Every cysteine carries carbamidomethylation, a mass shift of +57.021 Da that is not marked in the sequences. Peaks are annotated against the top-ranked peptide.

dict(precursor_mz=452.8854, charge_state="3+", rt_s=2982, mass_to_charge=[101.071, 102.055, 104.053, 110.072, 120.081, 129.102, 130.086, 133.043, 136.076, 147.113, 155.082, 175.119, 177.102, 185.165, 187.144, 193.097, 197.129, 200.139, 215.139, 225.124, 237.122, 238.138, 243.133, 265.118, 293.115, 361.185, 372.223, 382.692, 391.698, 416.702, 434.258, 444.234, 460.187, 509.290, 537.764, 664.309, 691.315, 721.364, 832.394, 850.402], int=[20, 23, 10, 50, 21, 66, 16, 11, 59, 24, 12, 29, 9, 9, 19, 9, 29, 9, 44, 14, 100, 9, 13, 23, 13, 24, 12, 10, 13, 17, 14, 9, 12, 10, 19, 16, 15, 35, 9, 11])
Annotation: 147.113 is y1 +K, 372.223 is y4 +GPA, 721.364 is y7 +PDH, 361.185 is y7^2+, 850.402 is y8 +E, 265.118 is b2 +TY, 129.102 is y1-H2O, 130.086 is y1-NH3, 200.139 is y2-H2O, 832.394 is y8-H2O, 416.702 is y8-H2O^2+, 537.764 is y10-H2O^2+, 237.122 is a2, 155.082 is internal GP, 215.139 is internal EI-CO, 225.124 is internal EI-H2O, 243.133 is internal EI, 293.115 is internal YE, 102.055 is immonium E, 110.072 is immonium H, 136.076 is immonium Y
Leading candidate: TYEIEPDHGPAK
Conf.: 0.99
Alternatives: -
Elemental formula: C60H89N15O21 | Monoisotopic mass: 1355.6357 Da | Precursor error: -1.0 ppm | Share of listed intensity explained: 68% | Bond coverage: 5 of 11 | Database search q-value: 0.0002 | Protein: phenylalanine 4-monooxygenase (NEMVEDRAFT_v1g237576, A7SX22) | Protein positions: 9-20 | Observed mass: 1355.634 Da

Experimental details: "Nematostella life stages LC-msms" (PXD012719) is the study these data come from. Taxon: Nematostella vectensis. Digestion enzyme: trypsin. Spectra were acquired by HCD fragmentation; the instrument was Q Exactive.